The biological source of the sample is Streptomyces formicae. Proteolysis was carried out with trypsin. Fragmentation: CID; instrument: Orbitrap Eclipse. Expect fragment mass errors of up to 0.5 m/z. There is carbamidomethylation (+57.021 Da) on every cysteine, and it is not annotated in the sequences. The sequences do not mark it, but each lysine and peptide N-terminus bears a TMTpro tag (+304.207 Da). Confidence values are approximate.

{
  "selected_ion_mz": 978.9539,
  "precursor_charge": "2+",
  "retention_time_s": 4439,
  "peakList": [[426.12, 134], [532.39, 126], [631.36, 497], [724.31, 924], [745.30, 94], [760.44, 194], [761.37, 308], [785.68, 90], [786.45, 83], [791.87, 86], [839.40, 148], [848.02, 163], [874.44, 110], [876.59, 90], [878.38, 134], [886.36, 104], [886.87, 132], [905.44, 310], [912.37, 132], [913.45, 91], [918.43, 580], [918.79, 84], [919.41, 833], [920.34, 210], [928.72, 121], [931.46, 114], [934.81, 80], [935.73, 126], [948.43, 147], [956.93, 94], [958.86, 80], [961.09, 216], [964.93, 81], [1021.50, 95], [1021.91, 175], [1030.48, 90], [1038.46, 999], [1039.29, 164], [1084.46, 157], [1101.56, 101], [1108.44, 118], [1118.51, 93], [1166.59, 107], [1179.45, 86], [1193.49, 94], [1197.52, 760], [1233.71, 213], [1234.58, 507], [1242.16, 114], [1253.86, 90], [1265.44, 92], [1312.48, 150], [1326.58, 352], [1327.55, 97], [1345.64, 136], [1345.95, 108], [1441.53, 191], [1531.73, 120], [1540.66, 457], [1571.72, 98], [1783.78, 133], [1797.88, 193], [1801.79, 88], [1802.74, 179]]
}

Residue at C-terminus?
Aspartate, written D.

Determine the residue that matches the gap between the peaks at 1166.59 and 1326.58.
The observed gap, 159.99, agrees with the residue mass of cysteine (C) with carbamidomethylation, 160.03.

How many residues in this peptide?
It contains 14 residues.

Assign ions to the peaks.
426.12 [y3+], 532.39 [b2+], 631.36 [b3+], 878.38 [b5+], 919.41 [y8+], 920.34 [y8+ isotope], 1021.50 [b6-NH3+], 1038.46 [b6+], 1039.29 [b6+ isotope], 1118.51 [b7-NH3+], 1166.59 [y10+], 1326.58 [y11+], 1327.55 [y11+ isotope], 1345.64 [b9+], 1531.73 [b11+]

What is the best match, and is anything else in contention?
NLVCSCPPLDAYED
Probability correct: 99%

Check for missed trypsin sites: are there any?
None were missed.

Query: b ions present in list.
b2, b3, b5, b6, b9 and b11.

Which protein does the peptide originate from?
Glycine dehydrogenase (decarboxylating) (gcvP, A0A291Q3R1), residues 949 to 962.